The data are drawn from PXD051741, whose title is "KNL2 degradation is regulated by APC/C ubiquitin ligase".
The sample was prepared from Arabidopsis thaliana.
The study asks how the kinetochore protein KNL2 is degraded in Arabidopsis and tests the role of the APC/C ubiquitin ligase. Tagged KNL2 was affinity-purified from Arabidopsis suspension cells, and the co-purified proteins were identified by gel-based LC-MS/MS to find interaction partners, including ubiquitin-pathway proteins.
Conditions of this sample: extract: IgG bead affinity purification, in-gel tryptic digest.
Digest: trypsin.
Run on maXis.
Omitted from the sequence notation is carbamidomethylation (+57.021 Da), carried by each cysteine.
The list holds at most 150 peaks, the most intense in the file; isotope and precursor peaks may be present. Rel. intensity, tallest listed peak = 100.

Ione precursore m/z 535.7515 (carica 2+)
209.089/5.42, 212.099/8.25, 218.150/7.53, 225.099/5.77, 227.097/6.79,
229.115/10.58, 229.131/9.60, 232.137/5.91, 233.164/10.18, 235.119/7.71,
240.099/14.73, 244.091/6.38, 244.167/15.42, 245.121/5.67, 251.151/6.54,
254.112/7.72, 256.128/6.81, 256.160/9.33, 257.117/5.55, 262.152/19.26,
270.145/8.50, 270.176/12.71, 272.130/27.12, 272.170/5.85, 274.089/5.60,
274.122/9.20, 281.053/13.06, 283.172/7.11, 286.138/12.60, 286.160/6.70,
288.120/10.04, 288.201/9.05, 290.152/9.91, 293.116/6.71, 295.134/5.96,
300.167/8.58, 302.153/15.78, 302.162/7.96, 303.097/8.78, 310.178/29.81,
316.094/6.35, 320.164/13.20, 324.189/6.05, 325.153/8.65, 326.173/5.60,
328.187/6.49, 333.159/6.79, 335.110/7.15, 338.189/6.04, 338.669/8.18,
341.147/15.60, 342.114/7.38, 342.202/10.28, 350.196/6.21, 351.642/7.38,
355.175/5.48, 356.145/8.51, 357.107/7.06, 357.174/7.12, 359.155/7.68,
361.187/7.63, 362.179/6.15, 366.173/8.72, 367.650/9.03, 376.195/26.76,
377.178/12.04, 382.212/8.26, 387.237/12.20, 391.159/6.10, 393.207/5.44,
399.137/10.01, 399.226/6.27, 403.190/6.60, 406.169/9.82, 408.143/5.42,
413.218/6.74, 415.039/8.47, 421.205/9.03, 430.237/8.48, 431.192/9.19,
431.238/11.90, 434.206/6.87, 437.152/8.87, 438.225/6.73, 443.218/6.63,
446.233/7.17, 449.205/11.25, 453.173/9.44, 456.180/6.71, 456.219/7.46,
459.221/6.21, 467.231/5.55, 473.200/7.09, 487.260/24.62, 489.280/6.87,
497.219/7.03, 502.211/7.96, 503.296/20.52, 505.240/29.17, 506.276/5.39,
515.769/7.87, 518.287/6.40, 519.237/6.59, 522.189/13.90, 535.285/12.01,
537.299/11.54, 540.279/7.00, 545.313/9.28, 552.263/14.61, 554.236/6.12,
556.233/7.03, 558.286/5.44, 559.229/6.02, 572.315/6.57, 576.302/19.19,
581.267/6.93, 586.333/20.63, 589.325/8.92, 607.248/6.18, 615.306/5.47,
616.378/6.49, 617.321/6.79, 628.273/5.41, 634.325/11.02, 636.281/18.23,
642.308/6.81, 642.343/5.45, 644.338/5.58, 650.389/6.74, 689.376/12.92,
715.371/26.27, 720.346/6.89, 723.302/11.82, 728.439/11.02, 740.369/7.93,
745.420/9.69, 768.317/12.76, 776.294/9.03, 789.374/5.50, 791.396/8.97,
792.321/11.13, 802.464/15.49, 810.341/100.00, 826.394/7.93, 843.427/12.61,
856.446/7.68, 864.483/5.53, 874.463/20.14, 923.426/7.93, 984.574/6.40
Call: FLSSMESNR, probability 99%
Chemical formula: C44H71N13O16S; Monoisotopic mass: 1069.4862 Da; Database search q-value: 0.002; Measured neutral mass: 1069.488 Da; Order taken from the database: S7-R9
Assigned peaks:
y7: 810.34
y4: 505.24
y3: 376.20
y5: 636.28
y6: 723.30
y7-H2O: 792.32
a2: 233.16
y8: 923.43